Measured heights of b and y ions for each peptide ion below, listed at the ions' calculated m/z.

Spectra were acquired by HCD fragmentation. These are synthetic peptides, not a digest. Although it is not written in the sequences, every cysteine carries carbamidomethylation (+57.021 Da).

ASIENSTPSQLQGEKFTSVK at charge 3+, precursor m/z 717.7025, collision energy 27
147.113 7 y1+
159.076 5 b2+
246.181 1 y2+
272.160 5 b3+
333.213 2 y3+
401.203 11 b4+
434.261 2 y4+
515.246 5 b5+
568.819 2 y10++
581.329 2 y5+
676.364 3 y12++
724.891 100 y13++
775.415 39 y14++
818.931 40 y15++
875.952 68 y16++
895.488 6 y8+
940.473 63 y17++
997.015 7 y18++
1002.997 1 b19++
1040.531 1 y19++
1136.631 3 y10+
1448.774 5 y13+

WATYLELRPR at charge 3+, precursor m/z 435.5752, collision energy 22
258.124 10 b2+
271.182 13 y4++
272.172 2 y2+
392.245 3 y6++
473.777 18 y7++
524.301 100 y8++
559.819 96 y9++

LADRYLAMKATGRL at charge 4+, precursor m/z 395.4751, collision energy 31
132.102 12 y1+
185.128 4 b2+
310.164 2 b5++
323.206 12 y6++
345.224 10 y3+
388.726 6 y7++
424.245 5 y8++
427.248 5 y11+++
446.272 44 y4+
456.257 3 b4+
465.591 14 y12+++
483.266 8 b13+++
489.270 75 y13+++
517.309 100 y5+
619.320 25 b5+
645.404 28 y6+
776.445 6 y7+

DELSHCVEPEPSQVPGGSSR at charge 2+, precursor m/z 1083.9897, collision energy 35
175.119 8 y1+
245.077 16 b2+
262.151 4 y2+
349.183 2 y3+
358.161 6 b3+
406.204 3 y4+
445.193 4 b4+
463.226 5 y5+
560.279 100 y6+
582.252 21 b5+
659.347 12 y7+
742.282 32 b6+
787.406 3 y8+
793.367 1 y15++
841.351 16 b7+
861.897 8 y16++
874.438 3 y9+
905.413 2 y17++
961.955 1 y18++
970.393 26 b8+
971.490 36 y10+
1026.476 2 y19++
1067.446 1 b9+
1100.533 3 y11+
1196.489 4 b10+
1197.586 51 y12+
1326.628 10 y13+
1425.697 2 y14+

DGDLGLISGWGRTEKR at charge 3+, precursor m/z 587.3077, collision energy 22
173.056 3 b2+
175.119 1 y1+
288.083 29 b3+
303.214 2 y2+
373.717 1 y6++
401.167 10 b4+
458.188 6 b5+
466.757 1 y7++
495.267 6 y8++
538.783 21 y9++
571.272 9 b6+
595.325 42 y10++
651.867 19 y11++
680.378 100 y12++
684.356 3 b7+
736.920 22 y13++
771.388 1 b8+
794.434 6 y14++
822.944 1 y15++